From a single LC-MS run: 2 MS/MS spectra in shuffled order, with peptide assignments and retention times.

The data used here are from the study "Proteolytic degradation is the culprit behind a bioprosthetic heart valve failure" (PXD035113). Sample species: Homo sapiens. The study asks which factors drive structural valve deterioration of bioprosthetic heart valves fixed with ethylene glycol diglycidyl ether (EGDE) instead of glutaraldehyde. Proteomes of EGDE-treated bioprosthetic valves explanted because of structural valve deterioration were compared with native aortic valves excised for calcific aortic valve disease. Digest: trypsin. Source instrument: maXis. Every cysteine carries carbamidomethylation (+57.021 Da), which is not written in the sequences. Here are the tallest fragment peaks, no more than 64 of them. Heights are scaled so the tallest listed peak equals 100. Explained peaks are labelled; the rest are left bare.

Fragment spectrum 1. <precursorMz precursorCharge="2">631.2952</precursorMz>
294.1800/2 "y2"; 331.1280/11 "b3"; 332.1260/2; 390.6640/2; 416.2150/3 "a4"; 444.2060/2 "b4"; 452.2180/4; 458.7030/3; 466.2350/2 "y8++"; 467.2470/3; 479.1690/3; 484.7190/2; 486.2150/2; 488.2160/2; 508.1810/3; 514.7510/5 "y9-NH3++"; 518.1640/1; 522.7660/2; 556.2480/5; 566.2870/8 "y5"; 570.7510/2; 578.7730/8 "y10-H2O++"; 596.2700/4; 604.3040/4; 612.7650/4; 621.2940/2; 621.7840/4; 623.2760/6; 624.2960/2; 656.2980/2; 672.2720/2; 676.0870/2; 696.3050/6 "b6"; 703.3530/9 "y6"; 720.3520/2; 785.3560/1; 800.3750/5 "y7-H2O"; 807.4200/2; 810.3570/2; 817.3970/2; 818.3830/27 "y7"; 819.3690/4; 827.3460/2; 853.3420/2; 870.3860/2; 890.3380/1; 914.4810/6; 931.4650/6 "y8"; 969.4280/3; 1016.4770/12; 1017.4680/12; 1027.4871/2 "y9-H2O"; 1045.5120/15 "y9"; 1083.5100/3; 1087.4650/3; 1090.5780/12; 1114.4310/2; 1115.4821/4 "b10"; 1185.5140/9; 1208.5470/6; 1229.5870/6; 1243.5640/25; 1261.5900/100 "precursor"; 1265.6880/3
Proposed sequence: SENIN[Deamidated]HNSAFK
Confidence: 0.99
RT (min): 9.4

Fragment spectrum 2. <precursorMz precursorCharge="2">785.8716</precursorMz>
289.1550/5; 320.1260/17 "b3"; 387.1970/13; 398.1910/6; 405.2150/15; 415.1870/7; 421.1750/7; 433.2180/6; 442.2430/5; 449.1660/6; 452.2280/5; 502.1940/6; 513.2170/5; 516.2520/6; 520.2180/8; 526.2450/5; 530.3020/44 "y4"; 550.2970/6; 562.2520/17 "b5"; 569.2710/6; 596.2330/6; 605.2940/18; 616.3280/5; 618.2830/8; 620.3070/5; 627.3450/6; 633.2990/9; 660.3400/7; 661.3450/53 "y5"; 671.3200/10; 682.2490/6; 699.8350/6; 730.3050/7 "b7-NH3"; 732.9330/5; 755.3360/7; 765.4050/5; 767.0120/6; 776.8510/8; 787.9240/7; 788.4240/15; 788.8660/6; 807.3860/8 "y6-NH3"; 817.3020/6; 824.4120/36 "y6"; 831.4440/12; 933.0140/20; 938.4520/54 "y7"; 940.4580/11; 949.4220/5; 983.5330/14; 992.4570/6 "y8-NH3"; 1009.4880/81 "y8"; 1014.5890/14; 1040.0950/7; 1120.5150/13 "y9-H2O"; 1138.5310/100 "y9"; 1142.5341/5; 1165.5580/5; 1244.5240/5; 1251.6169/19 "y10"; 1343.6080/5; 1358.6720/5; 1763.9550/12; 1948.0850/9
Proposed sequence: GDFLEANYMNLQR
Confidence: 0.99
RT (min): 29.6